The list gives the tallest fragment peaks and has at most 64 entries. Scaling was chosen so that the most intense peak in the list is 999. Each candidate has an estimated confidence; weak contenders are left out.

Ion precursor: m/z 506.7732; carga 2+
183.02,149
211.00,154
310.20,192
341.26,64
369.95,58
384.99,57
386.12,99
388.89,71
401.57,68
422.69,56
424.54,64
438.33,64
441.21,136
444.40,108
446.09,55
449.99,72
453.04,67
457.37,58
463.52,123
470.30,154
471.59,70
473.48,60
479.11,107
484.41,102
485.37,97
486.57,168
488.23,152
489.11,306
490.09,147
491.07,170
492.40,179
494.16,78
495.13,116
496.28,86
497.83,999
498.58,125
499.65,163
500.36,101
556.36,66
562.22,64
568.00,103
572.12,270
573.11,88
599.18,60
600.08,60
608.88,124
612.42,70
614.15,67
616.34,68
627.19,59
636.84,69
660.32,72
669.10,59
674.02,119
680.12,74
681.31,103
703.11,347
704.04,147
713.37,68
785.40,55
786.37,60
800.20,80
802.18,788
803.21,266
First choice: PLVMWNPR
Conf.: very likely
Formula: C47H73N13O10S
Calculated monoisotopic mass: 1011.5324 Da
Cleavages seen: 4 of 7
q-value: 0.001
Residues the ladder does not order: P1-L2, N6-R8
Explained peaks: 386.12 (y3), 572.12 (y4), 703.11 (y5), 802.18 (y6), 401.57 (y6++), 211.00 (b2), 310.20 (b3), 441.21 (b4), 627.19 (b5), 183.02 (a2), 599.18 (a5), 497.83 (prec-H2O++), 573.11 (y4 iso1), 704.04 (y5 iso1), 803.21 (y6 iso1)

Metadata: The sample originates from Ceratopteris richardii. The digestion used trypsin. The instrument used was Orbitrap Fusion. Low-resolution MS/MS; allow 0.5 m/z on fragment masses.